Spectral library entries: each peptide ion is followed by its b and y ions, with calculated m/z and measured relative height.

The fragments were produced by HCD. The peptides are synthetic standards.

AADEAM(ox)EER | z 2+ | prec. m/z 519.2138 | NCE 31
#1 143.081 | 73 "b2"
#2 175.119 | 61 "y1"
#3 258.108 | 36 "b3"
#4 304.162 | 27 "y2"
#5 326.142 | 8 "y5²⁺"
#6 433.204 | 14 "y3"
#7 580.240 | 43 "y4"
#8 651.277 | 71 "y5"
#9 780.319 | 51 "y6"
#10 895.346 | 100 "y7"

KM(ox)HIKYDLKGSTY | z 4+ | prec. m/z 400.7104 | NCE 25
#1 182.081 | 100 "y1"
#2 276.138 | 5 "b2"
#3 283.129 | 4 "y2"
#4 327.691 | 15 "b5²⁺"
#5 334.684 | 3 "y6²⁺"
#6 409.223 | 9 "b6²⁺"
#7 410.894 | 3 "b10³⁺"
#8 413.197 | 8 "b3"
#9 439.904 | 13 "b11³⁺"
#10 466.737 | 34 "b7²⁺"
#11 473.587 | 49 "b12³⁺"
#12 523.279 | 20 "b8²⁺"
#13 587.326 | 14 "b9²⁺"
#14 615.837 | 16 "b10²⁺"
#15 659.353 | 5 "b11²⁺"

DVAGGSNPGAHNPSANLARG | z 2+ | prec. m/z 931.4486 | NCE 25
#1 215.103 | 7 "b2"
#2 232.140 | 6 "y2"
#3 286.140 | 3 "b3"
#4 303.178 | 9 "y3"
#5 400.183 | 9 "b5"
#6 416.262 | 8 "y4"
#7 487.215 | 5 "b6"
#8 530.305 | 8 "y5"
#9 601.258 | 22 "b7"
#10 601.342 | 2 "y6"
#11 631.323 | 73 "y13²⁺"
#12 688.345 | 28 "y14²⁺"
#13 731.861 | 18 "y15²⁺"
#14 755.332 | 6 "b9"
#15 760.372 | 17 "y16²⁺"
#16 785.426 | 100 "y8"
#17 788.882 | 56 "y17²⁺"
#18 824.401 | 63 "y18²⁺"
#19 826.369 | 15 "b10"
#20 873.935 | 61 "y19²⁺"
#21 893.933 | 33 "b19²⁺"
#22 899.469 | 59 "y9"
#23 963.428 | 37 "b11"
#24 1036.528 | 40 "y10"
#25 1077.471 | 56 "b12"
#26 1107.565 | 11 "y11"
#27 1164.587 | 11 "y12"
#28 1261.640 | 52 "y13"
#29 1375.682 | 4 "y14"

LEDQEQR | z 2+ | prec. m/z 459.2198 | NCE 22
#1 175.119 | 6 "y1"
#2 243.134 | 55 "b2"
#3 303.178 | 7 "y2"
#4 338.156 | 2 "y5²⁺"
#5 358.161 | 6 "b3"
#6 402.678 | 4 "y6²⁺"
#7 432.220 | 9 "y3"
#8 486.219 | 2 "b4"
#9 560.279 | 10 "y4"
#10 615.262 | 3 "b5"
#11 675.306 | 100 "y5"
#12 743.321 | 1 "b6"
#13 804.348 | 28 "y6"

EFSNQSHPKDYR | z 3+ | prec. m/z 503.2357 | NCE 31
#1 175.119 | 14 "y1"
#2 277.118 | 5 "b2"
#3 338.182 | 91 "y2"
#4 339.682 | 19 "y5²⁺"
#5 408.212 | 11 "y6²⁺"
#6 451.728 | 26 "y7²⁺"
#7 515.757 | 16 "y8²⁺"
#8 572.778 | 32 "y9²⁺"
#9 616.294 | 100 "y10²⁺"
#10 678.357 | 41 "y5"
#11 689.829 | 14 "y11²⁺"
#12 815.416 | 7 "y6"

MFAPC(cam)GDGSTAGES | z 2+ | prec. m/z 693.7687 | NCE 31
#1 106.050 | 1 "y1"
#2 235.092 | 4 "y2"
#3 279.116 | 100 "b2"
#4 292.114 | 4 "y3"
#5 350.153 | 43 "b3"
#6 363.151 | 3 "y4"
#7 464.199 | 3 "y5"
#8 608.252 | 2 "y7"
#9 723.279 | 2 "y8"
#10 780.301 | 4 "y9"
#11 923.339 | 3 "b9"
#12 940.331 | 2 "y10"
#13 1037.384 | 37 "y11"
#14 1108.421 | 5 "y12"

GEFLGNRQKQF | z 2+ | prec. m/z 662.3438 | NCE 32
#1 166.086 | 8 "y1"
#2 187.071 | 47 "b2"
#3 294.145 | 19 "y2"
#4 334.140 | 86 "b3"
#5 410.725 | 1 "y6²⁺"
#6 422.240 | 10 "y3"
#7 439.236 | 8 "y7²⁺"
#8 447.224 | 5 "b4"
#9 495.778 | 25 "y8²⁺"
#10 504.245 | 2 "b5"
#11 515.775 | 5 "b9²⁺"
#12 550.298 | 2 "y4"
#13 569.312 | 35 "y9²⁺"
#14 579.804 | 82 "b10²⁺"
#15 618.288 | 1 "b6"
#16 633.833 | 3 "y10²⁺"
#17 706.399 | 7 "y5"
#18 774.389 | 11 "b7"
#19 820.442 | 13 "y6"
#20 877.464 | 100 "y7"
#21 902.448 | 13 "b8"
#22 990.548 | 35 "y8"
#23 1030.543 | 52 "b9"
#24 1137.616 | 14 "y9"
#25 1158.601 | 1 "b10"

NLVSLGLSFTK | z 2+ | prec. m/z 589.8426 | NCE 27
#1 147.113 | 2 "y1"
#2 228.134 | 53 "b2"
#3 248.160 | 3 "y2"
#4 327.203 | 35 "b3"
#5 383.229 | 1 "y7²⁺"
#6 395.229 | 3 "y3"
#7 414.235 | 4 "b4"
#8 426.745 | 1 "y8²⁺"
#9 476.279 | 2 "y9²⁺"
#10 482.261 | 8 "y4"
#11 527.319 | 1 "b5"
#12 532.821 | 1 "y10²⁺"
#13 584.340 | 1 "b6"
#14 595.345 | 4 "y5"
#15 652.366 | 31 "y6"
#16 697.424 | 1 "b7"
#17 765.451 | 16 "y7"
#18 852.483 | 100 "y8"
#19 951.551 | 91 "y9"
#20 1064.635 | 1 "y10"

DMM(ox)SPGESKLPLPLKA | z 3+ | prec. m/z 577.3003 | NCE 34
#1 218.150 | 76 "y2"
#2 247.075 | 12 "b2"
#3 319.715 | 17 "y6²⁺"
#4 331.234 | 10 "y3"
#5 376.257 | 4 "y7²⁺"
#6 394.110 | 27 "b3"
#7 428.287 | 100 "y4"
#8 481.142 | 11 "b4"
#9 483.821 | 6 "y9²⁺"
#10 541.371 | 10 "y5"
#11 576.853 | 17 "y11²⁺"
#12 625.379 | 93 "y12²⁺"
#13 638.424 | 69 "y6"
#14 668.895 | 51 "y13²⁺"
#15 742.413 | 15 "y14²⁺"
#16 751.508 | 19 "y7"
#17 764.259 | 5 "b7"
#18 879.603 | 5 "y8"
#19 966.635 | 13 "y9"
#20 1152.699 | 7 "y11"
#21 1249.751 | 9 "y12"